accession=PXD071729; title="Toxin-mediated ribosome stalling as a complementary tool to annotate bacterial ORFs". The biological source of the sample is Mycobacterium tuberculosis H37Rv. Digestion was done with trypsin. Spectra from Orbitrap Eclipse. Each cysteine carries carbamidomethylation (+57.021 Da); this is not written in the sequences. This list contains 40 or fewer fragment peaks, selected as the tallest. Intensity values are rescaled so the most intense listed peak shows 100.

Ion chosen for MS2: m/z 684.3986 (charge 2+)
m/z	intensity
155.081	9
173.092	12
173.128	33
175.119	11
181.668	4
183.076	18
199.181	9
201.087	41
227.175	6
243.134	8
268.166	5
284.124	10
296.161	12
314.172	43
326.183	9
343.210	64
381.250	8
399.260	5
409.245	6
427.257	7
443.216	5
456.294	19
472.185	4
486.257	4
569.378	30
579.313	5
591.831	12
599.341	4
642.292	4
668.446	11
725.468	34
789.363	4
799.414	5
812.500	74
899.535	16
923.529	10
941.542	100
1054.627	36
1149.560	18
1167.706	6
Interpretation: EALIESGVLIPAR (confident, 99%)
Modified residues: none
Formula: C61H106N16O19
Theoretical neutral mass: 1366.7820 Da
Precursor mass error: +0.5 ppm
Cleavages seen: 10 of 12
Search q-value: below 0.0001
Species: Mycobacterium tuberculosis
Precursor neutral mass: 1366.783 Da
Residues whose order the peaks leave open: E1-A2, P11-A12
Peaks accounted for: a2 at 173.09, y1 at 175.12, b2-H2O at 183.08, int LI-CO at 199.18, b2 at 201.09, int LI at 227.18, int IE at 243.13, b3-H2O at 296.16, b3 at 314.17, y3-NH3 at 326.18, y3 at 343.21, a4 at 399.26, b4-H2O at 409.25, b4 at 427.26, y4 at 456.29, y5 at 569.38, y6 at 668.45, y7 at 725.47, b8 at 799.41, y8 at 812.50, y9-H2O at 923.53, y9 at 941.54, y10 at 1054.63, y11 at 1167.71